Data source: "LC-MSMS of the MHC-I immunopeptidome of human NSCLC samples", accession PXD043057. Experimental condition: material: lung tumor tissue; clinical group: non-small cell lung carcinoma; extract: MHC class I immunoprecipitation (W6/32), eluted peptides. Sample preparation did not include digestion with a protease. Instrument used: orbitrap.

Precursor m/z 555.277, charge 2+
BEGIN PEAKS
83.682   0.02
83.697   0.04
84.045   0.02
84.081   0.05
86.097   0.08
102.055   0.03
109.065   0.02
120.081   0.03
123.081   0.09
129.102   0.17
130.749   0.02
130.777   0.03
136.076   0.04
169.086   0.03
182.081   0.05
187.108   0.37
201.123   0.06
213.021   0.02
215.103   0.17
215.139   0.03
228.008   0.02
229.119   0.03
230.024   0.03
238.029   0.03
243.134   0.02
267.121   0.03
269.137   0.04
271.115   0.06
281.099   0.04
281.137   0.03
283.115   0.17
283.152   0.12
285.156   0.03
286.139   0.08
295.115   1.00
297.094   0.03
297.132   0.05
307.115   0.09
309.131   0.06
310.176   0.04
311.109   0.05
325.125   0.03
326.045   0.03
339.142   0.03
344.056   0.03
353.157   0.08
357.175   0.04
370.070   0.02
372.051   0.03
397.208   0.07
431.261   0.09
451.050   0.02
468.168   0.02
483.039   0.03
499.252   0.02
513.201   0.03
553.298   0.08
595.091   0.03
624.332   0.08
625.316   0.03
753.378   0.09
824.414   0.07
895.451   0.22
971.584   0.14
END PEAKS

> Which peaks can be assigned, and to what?
84.045 Imm-E-18, 84.081 Imm-K-17, 102.055 Imm-E, 136.076 Imm-Y, 182.081 y1, 187.108 a2, 215.103 b2, 286.139 b3, 310.176 y2, 357.175 b4, 397.208 y3, 553.298 y5, 624.332 y6, 753.378 y7, 824.414 y8, 895.451 y9

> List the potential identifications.
DVAAEAGVSKY (0.99)

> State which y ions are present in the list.
y1, y2, y3, y5, y6, y7, y8 and y9.

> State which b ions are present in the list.
b2, b3 and b4.

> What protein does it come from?
Cartilage acidic protein 1 (CRTAC1, Q9NQ79), residues 227 to 237.